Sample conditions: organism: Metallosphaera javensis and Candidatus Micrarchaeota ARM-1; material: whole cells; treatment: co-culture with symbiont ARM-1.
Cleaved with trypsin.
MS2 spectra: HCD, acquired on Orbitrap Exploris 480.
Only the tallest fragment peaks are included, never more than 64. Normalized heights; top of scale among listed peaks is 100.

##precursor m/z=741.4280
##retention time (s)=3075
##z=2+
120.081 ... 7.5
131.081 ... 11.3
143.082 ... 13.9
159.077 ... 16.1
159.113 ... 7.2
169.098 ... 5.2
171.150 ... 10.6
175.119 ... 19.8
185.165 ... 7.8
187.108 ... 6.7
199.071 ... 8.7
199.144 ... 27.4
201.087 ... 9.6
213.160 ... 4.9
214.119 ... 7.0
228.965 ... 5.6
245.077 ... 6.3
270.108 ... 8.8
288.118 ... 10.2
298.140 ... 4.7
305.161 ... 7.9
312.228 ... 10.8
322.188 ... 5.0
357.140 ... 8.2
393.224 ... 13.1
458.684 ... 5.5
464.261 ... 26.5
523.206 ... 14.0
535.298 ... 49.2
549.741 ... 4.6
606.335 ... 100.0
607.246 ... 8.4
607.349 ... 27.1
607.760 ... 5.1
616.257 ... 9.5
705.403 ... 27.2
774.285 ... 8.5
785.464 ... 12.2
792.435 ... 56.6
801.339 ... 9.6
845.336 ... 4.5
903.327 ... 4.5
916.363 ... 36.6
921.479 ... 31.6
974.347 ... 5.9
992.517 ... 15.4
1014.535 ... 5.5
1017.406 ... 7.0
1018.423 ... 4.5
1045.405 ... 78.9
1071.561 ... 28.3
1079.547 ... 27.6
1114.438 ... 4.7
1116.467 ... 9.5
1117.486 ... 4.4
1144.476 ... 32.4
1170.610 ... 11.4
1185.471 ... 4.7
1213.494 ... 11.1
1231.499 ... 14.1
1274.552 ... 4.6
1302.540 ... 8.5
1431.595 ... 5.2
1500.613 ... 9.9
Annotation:
175.119 → y1+ +R
785.464 → y8+
1014.535 → y11+ +GGN(deam)
1071.561 → y12+ +G
199.144 → b2+ +VV
312.228 → b3+ +I
171.150 → a2+
Best hit: VVIVGGGN(deam)GGLVVANR (prob. 0.75)